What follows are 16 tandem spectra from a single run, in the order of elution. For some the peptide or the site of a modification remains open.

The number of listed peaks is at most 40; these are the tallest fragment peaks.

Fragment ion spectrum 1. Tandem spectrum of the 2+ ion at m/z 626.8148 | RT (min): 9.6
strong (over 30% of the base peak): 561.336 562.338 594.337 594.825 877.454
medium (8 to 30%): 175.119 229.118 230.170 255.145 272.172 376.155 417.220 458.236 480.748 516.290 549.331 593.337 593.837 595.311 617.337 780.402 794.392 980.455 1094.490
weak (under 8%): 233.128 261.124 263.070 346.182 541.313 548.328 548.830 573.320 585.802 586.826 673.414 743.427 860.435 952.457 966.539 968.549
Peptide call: (tmt)-TFGGSDGEPR isolated at M+1
Reliability: 0.60
Not ruled out: none
Measured neutral mass: 1251.615 Da (M+1 peak)
Labelled peaks:
- 272.17: y2
- 980.46: b8
- 794.39: b6
- 458.24: y4
- 255.15: y2-NH3
- 230.17: intact tag
- 175.12: y1
- 952.46: a8

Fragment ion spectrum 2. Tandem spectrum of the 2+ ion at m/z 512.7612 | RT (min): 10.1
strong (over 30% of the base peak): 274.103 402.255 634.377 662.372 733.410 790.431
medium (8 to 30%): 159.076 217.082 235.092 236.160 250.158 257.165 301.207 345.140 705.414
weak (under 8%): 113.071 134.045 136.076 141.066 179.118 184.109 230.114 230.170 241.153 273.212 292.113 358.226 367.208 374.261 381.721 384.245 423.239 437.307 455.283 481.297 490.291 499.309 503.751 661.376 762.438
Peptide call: (tmt)-ATPYAGTD
Reliability: 0.99
Not ruled out: none
Modified residues: a TMT 6/10/11-plex tag on the N-terminus | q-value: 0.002 | Measured neutral mass: 1023.508 Da
Labelled peaks:
- 662.37: b4
- 402.26: b2
- 733.41: b5
- 274.10: y3-H2O
- 790.43: b6
- 634.38: a4
- 705.41: a5
- 235.09: y2
- 159.08: int(GT)
- 217.08: y2-H2O
- 345.14: y4-H2O
- 301.21: b1
- 134.05: y1
- 230.17: intact tag
- 503.75: p-H2O++
- 384.25: b2-H2O
- 481.30: b3-H2O
- 374.26: a2
- 762.44: a6
- 230.11: int(AGT)
- 273.21: a1
- 136.08: Y immonium
- 292.11: y3
- 141.07: int(GT-H2O)
- 499.31: b3

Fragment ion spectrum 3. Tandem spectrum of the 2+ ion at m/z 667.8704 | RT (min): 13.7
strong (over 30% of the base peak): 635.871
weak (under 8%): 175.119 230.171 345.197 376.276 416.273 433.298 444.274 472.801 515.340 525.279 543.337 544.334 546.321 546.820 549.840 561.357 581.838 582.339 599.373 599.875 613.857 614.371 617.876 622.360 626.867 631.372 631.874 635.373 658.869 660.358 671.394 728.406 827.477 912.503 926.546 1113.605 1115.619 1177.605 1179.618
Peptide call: (tmt)-DVVAGM(ox)SALAR
Reliability: 0.75
Not ruled out: none
Measured neutral mass: 1333.726 Da
Labelled peaks:
- 635.87: p-CH4SO++
- 345.20: b1
- 230.17: intact tag
- 543.34: b3
- 175.12: y1
- 827.48: y9-CH4SO
- 728.41: y8-CH4SO
- 926.55: y10-CH4SO
- 614.37: b4
- 416.27: a2
- 515.34: a3
- 912.50: b8-CH4SO
- 671.39: b5
- 658.87: p-H2O++

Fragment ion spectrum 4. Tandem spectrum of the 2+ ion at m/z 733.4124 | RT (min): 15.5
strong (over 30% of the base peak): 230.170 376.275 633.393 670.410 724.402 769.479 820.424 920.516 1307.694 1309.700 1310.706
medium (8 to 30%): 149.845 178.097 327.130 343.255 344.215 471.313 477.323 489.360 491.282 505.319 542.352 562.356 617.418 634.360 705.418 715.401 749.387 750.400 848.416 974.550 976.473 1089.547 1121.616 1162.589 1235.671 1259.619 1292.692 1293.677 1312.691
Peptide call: (tmt)-NFNNEQLK(tmt) isolated at M+1
Reliability: 0.90
Not ruled out: none
Modified residues: a TMT 6/10/11-plex tag on the N-terminus and a TMT 6/10/11-plex tag on K8 | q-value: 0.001 | Species: Chlamydomonas reinhardtii | Measured neutral mass: 1464.810 Da (M+1 peak)
Labelled peaks:
- 230.17: intact tag
- 376.28: y1
- 724.40: p-NH3++
- 976.47: b6
- 344.22: b1
- 848.42: b5
- 1121.62: y7
- 1089.55: b7
- 974.55: y6
- 489.36: y2
- 491.28: b2
- 617.42: y3

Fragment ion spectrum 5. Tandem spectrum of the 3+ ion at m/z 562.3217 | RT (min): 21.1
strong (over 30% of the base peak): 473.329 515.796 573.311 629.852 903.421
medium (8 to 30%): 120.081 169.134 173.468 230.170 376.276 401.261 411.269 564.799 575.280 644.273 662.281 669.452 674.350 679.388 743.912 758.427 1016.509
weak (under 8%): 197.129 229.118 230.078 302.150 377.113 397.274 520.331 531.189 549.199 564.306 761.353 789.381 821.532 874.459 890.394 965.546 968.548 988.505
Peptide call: (tmt)-C(cam)GAGVN(deam)NIPVPK(tmt)
Reliability: 0.85
Not ruled out: (tmt)-C(cam)GAGVNN(deam)IPVPK(tmt) (prob. 0.15)
Modified residues: a TMT 6/10/11-plex tag on the N-terminus, carbamidomethylation on C1, deamidation on N6 and a TMT 6/10/11-plex tag on K12 | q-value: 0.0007 | Measured neutral mass: 1683.943 Da
Labelled peaks, taking the likeliest candidate:
- 473.33: y2
- 903.42: b7
- 669.45: y4
- 674.35: b5
- 376.28: y1
- 230.17: intact tag
- 575.28: b4
- 1016.51: b8
- 988.51: a8
- 789.38: b6

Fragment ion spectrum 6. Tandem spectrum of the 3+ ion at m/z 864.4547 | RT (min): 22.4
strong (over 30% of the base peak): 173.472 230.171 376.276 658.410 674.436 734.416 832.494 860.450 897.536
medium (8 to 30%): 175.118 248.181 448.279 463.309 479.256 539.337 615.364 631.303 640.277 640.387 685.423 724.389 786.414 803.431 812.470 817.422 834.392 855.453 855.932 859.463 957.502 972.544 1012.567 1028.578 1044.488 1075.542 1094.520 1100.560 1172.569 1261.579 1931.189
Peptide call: (tmt)-GSAVAMGGPPPPQAMDPAAPANK(tmt) isolated at M+1
Reliability: 0.90
Not ruled out: none
Modified residues: a TMT 6/10/11-plex tag on the N-terminus and a TMT 6/10/11-plex tag on K23 | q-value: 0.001 | Measured neutral mass: 2590.342 Da (M+1 peak)
Labelled peaks:
- 860.45: b8
- 658.41: y4
- 897.54: y7
- 376.28: y1
- 230.17: intact tag
- 957.50: b9
- 615.36: b5
- 1012.57: y8
- 640.28: int(PPQAMD)
- 803.43: b7
- 1100.56: y21-NH3++

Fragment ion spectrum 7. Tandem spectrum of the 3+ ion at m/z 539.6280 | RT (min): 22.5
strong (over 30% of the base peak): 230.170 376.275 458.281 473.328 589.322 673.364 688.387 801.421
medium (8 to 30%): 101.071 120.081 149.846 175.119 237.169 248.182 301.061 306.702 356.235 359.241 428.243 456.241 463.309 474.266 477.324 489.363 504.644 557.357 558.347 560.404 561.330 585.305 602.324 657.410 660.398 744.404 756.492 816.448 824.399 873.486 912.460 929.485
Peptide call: (tmt)-VEMVQGAAQDALR
Reliability: 0.99
Not ruled out: none
Modified residues: a TMT 6/10/11-plex tag on the N-terminus | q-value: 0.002 | Species: Chlamydomonas reinhardtii | Measured neutral mass: 1615.862 Da
Labelled peaks:
- 589.32: b3
- 801.42: y8
- 688.39: b4
- 458.28: b2
- 673.36: y6
- 230.17: intact tag
- 602.32: y5
- 474.27: y4
- 912.46: y9-NH3
- 359.24: y3
- 101.07: Q immonium
- 816.45: b5
- 744.40: y7
- 929.49: y9
- 660.40: a4
- 561.33: a3
- 175.12: y1
- 456.24: y9-H2O++
- 585.31: y5-NH3

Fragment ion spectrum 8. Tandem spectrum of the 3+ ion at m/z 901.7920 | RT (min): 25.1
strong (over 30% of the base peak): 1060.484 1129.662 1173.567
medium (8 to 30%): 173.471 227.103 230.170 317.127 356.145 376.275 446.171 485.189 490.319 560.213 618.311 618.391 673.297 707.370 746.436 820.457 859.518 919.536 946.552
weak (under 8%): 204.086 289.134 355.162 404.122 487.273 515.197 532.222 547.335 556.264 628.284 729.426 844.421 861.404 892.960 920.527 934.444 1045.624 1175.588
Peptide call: (tmt)-AGEMPETDLPEEEVSLQQNK(tmt) isolated at M+1
Reliability: 0.99
Not ruled out: none
Modified residues: a TMT 6/10/11-plex tag on the N-terminus and a TMT 6/10/11-plex tag on K20 | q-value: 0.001 | Species: Chlamydomonas reinhardtii | Measured neutral mass: 2702.354 Da (M+1 peak)
Labelled peaks:
- 1173.57: b9
- 1060.48: b8
- 946.55: y6
- 618.31: b4
- 230.17: intact tag
- 490.32: y2
- 376.28: y1
- 485.19: int(PEEE)
- 746.44: y4
- 356.15: int(PEE)
- 859.52: y5
- 1045.62: y7
- 487.27: b3
- 556.26: int(PETDL)

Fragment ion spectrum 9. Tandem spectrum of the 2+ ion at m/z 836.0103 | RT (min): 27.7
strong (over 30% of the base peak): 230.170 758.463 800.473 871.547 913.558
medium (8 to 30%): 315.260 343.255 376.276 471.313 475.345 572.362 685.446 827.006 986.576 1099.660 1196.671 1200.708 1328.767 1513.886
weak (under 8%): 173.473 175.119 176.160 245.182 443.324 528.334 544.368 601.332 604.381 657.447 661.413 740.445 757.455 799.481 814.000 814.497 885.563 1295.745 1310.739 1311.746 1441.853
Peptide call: (tmt)-IQTLDIPGEVK(tmt)
Reliability: 0.99
Not ruled out: none
Modified residues: a TMT 6/10/11-plex tag on the N-terminus and a TMT 6/10/11-plex tag on K11 | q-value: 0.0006 | Measured neutral mass: 1670.006 Da
Labelled peaks:
- 758.46: y5
- 800.47: b5
- 913.56: b6
- 871.55: y6
- 230.17: intact tag
- 376.28: y1
- 343.26: b1
- 471.31: b2
- 986.58: y7
- 475.35: y2
- 572.36: b3
- 1328.77: y10
- 1200.71: y9
- 827.01: p-H2O++
- 315.26: a1
- 1099.66: y8
- 685.45: b4
- 1196.67: b9
- 1295.75: b10
- 661.41: y4
- 1311.75: y10-NH3
- 885.56: a6
- 544.37: a3
- 443.32: a2
- 657.45: a4
- 740.45: y5-H2O

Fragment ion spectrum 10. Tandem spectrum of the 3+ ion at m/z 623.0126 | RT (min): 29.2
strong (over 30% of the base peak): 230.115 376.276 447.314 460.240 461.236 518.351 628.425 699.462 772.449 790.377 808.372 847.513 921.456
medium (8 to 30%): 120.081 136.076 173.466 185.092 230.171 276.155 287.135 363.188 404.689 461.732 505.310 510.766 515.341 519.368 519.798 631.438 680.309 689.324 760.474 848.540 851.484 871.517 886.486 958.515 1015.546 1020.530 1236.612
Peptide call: (tmt)-M(diox)GTEQLVSELAAK(tmt)
Reliability: 0.90
Not ruled out: none
Modified residues: a TMT 6/10/11-plex tag on the N-terminus, dioxidation on M1 and a TMT 6/10/11-plex tag on K13 | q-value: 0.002 | Species: Chlamydomonas reinhardtii | Measured neutral mass: 1866.016 Da
Labelled peaks:
- 808.37: b5
- 518.35: y3
- 447.31: y2
- 921.46: b6
- 376.28: y1
- 847.51: y6
- 631.44: y4
- 1020.53: b7
- 230.17: intact tag
- 680.31: b4
- 760.47: y5
- 1236.61: b9

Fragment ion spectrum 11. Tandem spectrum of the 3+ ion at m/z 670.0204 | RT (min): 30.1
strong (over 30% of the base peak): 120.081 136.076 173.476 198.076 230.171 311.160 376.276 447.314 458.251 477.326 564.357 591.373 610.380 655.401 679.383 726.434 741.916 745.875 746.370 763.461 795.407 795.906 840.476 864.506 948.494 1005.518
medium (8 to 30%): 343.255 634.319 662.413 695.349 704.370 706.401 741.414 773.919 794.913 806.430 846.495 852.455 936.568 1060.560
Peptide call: (tmt)-IPSAGANYGPFVEW(ox)VR
Reliability: 0.35
Not ruled out: none
Measured neutral mass: 2007.039 Da
Labelled peaks:
- 458.25: y3-H2O
- 840.48: b7
- 136.08: Y immonium
- 948.49: y7
- 230.17: intact tag
- 1005.52: y8
- 655.40: b5
- 120.08: F immonium
- 726.43: b6
- 1060.56: b9
- 343.26: b1
- 704.37: y5

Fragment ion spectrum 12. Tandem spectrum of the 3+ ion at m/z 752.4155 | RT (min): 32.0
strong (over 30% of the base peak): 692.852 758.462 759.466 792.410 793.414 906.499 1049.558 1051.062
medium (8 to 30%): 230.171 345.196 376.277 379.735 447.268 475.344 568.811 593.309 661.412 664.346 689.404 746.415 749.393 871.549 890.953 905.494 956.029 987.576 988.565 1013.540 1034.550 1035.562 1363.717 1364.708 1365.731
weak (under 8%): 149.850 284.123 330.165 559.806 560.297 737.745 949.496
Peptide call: (tmt)-DFTAQIQTLDIPGEVK(tmt) with a sodium ion in place of a proton (+21.982 Da); the site is not settled
Reliability: 0.90
Not ruled out: none
Measured neutral mass: 2254.225 Da
Labelled peaks:
- 758.46: y5
- 792.41: b5
- 376.28: y1
- 871.55: y6
- 661.41: y4
- 905.49: b6
- 379.74: y5++
- 230.17: intact tag
- 475.34: y2
- 664.35: b4
- 956.03: y15++
- 746.42: p-H2O+++
- 593.31: b3
- 345.20: b1
- 284.12: int(PGE)

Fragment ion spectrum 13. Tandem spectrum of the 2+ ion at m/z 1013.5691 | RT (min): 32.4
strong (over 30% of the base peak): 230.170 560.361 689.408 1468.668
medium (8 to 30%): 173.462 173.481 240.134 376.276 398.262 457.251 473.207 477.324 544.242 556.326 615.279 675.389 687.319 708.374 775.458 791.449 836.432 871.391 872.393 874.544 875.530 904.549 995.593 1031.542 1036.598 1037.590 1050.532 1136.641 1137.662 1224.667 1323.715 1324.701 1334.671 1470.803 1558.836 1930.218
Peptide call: (tmt)-PAASFVGGDVLNIVPGQR
Reliability: 0.90
Not ruled out: none
Modified residues: a TMT 6/10/11-plex tag on the N-terminus | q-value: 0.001 | Measured neutral mass: 2025.124 Da
Labelled peaks:
- 230.17: intact tag
- 1031.54: b9
- 457.25: y4
- 995.59: y9
- 1224.67: y12
- 1470.80: b13
- 556.33: b4
- 398.26: b2
- 1323.72: y13

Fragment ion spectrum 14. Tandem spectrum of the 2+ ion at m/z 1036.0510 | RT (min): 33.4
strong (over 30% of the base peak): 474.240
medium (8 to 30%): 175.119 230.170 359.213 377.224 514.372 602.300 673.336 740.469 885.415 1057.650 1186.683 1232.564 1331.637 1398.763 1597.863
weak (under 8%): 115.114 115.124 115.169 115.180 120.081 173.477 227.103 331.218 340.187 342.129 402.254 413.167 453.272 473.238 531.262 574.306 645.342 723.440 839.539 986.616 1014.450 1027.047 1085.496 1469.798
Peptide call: (tmt)-EN(deam)GAAPDEAFVPEILIR
Reliability: 0.99
Not ruled out: none
Modified residues: a TMT 6/10/11-plex tag on the N-terminus and deamidation on N2 | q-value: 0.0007 | Species: Chlamydomonas reinhardtii | Measured neutral mass: 2070.087 Da
Labelled peaks:
- 474.24: b2
- 673.34: b5
- 1186.68: y10
- 1597.86: y15
- 1398.76: y12
- 359.21: b1
- 740.47: y6
- 885.42: b7
- 1331.64: b11
- 602.30: b4
- 230.17: intact tag
- 175.12: y1
- 1057.65: y9
- 514.37: y4
- 1232.56: b10
- 1085.50: b9
- 645.34: a5
- 331.22: a1
- 1027.05: p-H2O++
- 340.19: int(PEI)
- 839.54: y7
- 1469.80: y13
- 574.31: a4
- 1014.45: b8
- 531.26: b3
- 227.10: int(PE)
- 453.27: int(PEIL)
- 723.44: y6-NH3
- 342.13: int(PDE)
- 120.08: F immonium
- 413.17: int(APDE)
- 473.24: int(FVPE)

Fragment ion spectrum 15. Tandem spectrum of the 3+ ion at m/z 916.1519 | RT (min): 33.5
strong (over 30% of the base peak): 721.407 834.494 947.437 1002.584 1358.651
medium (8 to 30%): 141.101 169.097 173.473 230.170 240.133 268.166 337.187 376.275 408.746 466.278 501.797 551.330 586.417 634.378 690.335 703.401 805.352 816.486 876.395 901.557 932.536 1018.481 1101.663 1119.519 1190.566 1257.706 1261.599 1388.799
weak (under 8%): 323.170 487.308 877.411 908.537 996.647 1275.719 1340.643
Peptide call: (tmt)-SVAFSLPAVSSLPAATAAADC(cam)NAAVR
Reliability: 0.99
Not ruled out: none
Modified residues: a TMT 6/10/11-plex tag on the N-terminus and carbamidomethylation on C21 | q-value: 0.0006 | Measured neutral mass: 2745.434 Da
Labelled peaks:
- 834.49: b6
- 1358.65: y14
- 947.44: y9
- 1002.58: b8
- 721.41: b5
- 1119.52: y11
- 169.10: int(PA)
- 816.49: b6-H2O
- 690.34: y6
- 876.40: y8
- 1018.48: y10
- 1190.57: y12
- 268.17: int(PAV)
- 703.40: b5-H2O
- 1257.71: b11-H2O
- 1101.66: b9
- 1388.80: b12
- 634.38: b4
- 230.17: intact tag
- 1261.60: y13
- 240.13: int(PAA)
- 141.10: int(PA-CO)
- 1340.64: y14-H2O
- 1275.72: b11
- 487.31: b3

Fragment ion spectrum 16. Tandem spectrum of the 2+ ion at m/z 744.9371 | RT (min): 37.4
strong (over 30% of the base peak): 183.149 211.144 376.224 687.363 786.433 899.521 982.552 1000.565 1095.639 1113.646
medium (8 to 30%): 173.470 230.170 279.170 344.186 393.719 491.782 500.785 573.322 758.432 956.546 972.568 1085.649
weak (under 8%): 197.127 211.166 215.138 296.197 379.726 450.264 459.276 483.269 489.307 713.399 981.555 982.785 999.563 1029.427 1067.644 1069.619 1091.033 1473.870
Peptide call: (tmt)-AGTNNVLTLPIF
Reliability: 0.99
Not ruled out: none
Modified residues: a TMT 6/10/11-plex tag on the N-terminus | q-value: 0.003 | Species: Chlamydomonas reinhardtii | Measured neutral mass: 1487.860 Da
Labelled peaks:
- 687.36: b5
- 1000.57: b8
- 982.55: b8-H2O
- 183.15: int(LP-CO)
- 211.14: int(LP)
- 786.43: b6
- 376.22: y3
- 899.52: b7
- 1113.65: b9
- 1095.64: b9-H2O
- 758.43: a6
- 573.32: b4
- 972.57: a8
- 1085.65: a9
- 279.17: y2
- 230.17: intact tag
- 197.13: int(LT-H2O)
- 459.28: b3
- 489.31: y4
- 215.14: int(LT)

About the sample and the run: The sample material stems from Chlamydomonas reinhardtii. The study examines extracellular vesicles released by the green microalga Chlamydomonas reinhardtii at different growth stages and under nitrogen depletion. EV proteomes were compared across logarithmic growth, nitrogen depletion and plateau (stationary) stage cultures, each in triplicate. Cells grown in TAP or nitrogen-free TAP under continuous light at 25 °C; extracellular vesicles isolated from culture medium and proteins analysed by LC-MS/MS on an Orbitrap Fusion. Experimental condition: material: extracellular vesicles from culture medium. Digestion was done with trypsin. Recorded with HCD fragmentation (instrument: Orbitrap Fusion).